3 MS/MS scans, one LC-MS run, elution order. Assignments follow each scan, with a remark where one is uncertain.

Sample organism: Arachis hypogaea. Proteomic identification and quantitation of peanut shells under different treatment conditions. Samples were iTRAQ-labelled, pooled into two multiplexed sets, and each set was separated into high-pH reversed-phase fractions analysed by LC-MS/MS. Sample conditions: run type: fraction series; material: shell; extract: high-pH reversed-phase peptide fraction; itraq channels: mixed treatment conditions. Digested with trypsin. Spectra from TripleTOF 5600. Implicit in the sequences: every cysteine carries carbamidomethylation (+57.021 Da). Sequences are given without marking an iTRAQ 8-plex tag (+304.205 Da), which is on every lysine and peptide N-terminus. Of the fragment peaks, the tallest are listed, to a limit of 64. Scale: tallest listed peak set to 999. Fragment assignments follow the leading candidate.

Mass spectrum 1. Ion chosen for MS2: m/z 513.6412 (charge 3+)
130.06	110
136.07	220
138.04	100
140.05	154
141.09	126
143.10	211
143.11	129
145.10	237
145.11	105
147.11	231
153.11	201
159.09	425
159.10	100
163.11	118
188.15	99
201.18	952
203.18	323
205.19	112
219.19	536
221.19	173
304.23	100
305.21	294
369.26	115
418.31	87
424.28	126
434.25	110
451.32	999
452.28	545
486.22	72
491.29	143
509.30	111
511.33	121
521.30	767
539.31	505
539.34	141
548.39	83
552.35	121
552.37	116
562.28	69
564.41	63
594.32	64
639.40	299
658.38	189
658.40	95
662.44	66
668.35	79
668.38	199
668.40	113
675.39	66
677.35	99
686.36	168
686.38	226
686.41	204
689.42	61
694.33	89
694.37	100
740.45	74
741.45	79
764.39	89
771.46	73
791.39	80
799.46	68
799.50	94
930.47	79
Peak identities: 305.21 is intact tag; 424.28 is a1; 451.32 is y1; 452.28 is b1; 521.30 is b2-H2O; 539.31 is b2; 552.37 is y2; 639.40 is y3; 658.38 is a3; 668.38 is b3-H2O; 686.38 is b3; 740.45 is y4; 799.46 is b4
Interpretation: FSFLTSTK
Confidence in the match: highly likely
Close rivals: none in contention

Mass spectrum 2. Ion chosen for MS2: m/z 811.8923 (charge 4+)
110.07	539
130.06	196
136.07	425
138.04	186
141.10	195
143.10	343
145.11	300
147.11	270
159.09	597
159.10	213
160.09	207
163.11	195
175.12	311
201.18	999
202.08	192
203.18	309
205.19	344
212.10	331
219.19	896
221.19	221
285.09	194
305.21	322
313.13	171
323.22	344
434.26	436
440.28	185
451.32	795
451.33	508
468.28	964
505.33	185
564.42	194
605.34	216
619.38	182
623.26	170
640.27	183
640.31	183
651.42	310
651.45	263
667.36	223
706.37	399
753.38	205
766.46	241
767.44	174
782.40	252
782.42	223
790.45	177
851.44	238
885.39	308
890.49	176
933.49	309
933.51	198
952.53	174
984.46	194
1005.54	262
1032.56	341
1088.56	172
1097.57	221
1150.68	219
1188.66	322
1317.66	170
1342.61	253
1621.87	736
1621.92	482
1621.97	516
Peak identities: none
Interpretation: no reliable match

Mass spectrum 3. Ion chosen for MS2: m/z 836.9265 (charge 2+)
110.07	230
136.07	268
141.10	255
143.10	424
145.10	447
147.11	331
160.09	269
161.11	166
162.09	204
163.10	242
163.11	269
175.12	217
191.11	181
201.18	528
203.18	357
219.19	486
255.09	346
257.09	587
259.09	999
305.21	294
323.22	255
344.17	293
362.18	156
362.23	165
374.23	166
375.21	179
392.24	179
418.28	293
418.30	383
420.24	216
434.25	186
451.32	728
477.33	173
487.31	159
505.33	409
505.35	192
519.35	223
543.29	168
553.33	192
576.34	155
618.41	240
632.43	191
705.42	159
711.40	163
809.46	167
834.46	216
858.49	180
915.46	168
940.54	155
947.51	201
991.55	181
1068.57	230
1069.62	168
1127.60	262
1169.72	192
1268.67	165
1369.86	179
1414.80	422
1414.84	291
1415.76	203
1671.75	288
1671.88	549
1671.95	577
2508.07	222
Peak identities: none
Interpretation: unknown